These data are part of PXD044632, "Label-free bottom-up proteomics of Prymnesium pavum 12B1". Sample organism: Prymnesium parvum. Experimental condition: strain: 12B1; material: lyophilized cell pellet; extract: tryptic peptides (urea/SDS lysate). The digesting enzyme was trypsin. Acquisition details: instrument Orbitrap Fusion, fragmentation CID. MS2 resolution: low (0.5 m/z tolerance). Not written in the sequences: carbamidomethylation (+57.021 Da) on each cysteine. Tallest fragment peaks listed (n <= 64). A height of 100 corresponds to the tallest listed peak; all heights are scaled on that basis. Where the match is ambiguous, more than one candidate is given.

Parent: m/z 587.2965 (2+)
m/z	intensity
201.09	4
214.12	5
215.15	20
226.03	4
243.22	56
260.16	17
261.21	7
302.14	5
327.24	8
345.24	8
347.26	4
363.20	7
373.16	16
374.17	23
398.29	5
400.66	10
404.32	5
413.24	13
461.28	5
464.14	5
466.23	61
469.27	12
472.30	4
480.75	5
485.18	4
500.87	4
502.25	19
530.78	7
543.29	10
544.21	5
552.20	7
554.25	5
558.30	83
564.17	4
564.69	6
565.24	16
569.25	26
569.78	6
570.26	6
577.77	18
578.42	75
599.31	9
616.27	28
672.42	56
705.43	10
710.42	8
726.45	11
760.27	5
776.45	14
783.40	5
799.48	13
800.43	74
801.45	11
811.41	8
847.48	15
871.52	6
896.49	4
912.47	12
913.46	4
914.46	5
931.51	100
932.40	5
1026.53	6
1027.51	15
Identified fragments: 931.51 -> y9, 558.30 -> y6, 578.42 -> p-H2O^2, 800.43 -> y8, 466.23 -> y9^2, 672.42 -> y7, 243.22 -> b2, 616.27 -> b5, 374.17 -> b3, 215.15 -> a2, 502.25 -> b4, 260.16 -> y2, 1027.51 -> b10, 801.45 -> y8 isotope, 400.66 -> y8^2, 599.31 -> b5-NH3, 530.78 -> y10^2, 932.40 -> y9 isotope, 404.32 -> y4, 461.28 -> y5, 783.40 -> y8-NH3, 347.26 -> y3, 896.49 -> b9-H2O, 485.18 -> b4-NH3
First choice: LEMQNPGGSLK - firm, 99%
PTMs: none | Molecular formula: C49H84N14O17S | Error: -6.4 ppm | Intensity explained: 68% | From protein: Tryptophan synthase beta chain-like PALP domain-containing protein (AB1Y20_001679, A0AB34KC13) | Location: 88-98 | Precursor neutral mass: 1172.578 Da | Residues whose order the peaks leave open: none